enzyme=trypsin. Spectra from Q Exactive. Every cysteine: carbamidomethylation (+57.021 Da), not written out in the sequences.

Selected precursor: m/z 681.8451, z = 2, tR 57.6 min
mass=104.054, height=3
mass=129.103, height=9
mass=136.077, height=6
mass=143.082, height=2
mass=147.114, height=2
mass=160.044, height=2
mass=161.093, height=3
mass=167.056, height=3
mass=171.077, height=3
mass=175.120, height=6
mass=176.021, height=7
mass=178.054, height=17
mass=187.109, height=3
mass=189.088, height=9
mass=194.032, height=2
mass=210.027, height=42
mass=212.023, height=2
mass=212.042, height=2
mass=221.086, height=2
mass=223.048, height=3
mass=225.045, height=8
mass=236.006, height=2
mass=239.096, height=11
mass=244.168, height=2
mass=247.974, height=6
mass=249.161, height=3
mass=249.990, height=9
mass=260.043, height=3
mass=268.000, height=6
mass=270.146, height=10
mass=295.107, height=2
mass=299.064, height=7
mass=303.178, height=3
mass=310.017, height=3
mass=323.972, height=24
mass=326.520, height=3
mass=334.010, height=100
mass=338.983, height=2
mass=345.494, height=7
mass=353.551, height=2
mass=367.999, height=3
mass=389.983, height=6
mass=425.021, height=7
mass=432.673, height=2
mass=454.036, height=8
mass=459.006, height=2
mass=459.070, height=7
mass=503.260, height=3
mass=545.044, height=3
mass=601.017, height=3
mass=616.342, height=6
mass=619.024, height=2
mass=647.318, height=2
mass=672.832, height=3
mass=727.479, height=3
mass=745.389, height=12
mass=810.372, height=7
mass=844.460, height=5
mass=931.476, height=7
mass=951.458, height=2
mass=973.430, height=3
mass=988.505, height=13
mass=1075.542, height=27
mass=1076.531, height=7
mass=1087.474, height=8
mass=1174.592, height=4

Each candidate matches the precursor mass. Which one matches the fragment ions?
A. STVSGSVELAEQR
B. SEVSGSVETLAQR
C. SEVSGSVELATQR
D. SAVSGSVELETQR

Which one? A, STVSGSVELAEQR.

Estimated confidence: high
What each peak is:
- 175.120: y_1 +R
- 303.178: y_2 +Q
- 503.260: y_4 +AE
- 616.342: y_5 +L
- 745.389: y_6 +E
- 844.460: y_7 +V
- 988.505: y_9 +GS
- 1075.542: y_10 +S
- 1174.592: y_11 +V
- 189.088: b_2 +ST
- 931.476: b_10
- 171.077: b_2-H2O
- 270.146: b_3-H2O
- 161.093: a_2
- 672.832: p-H2O++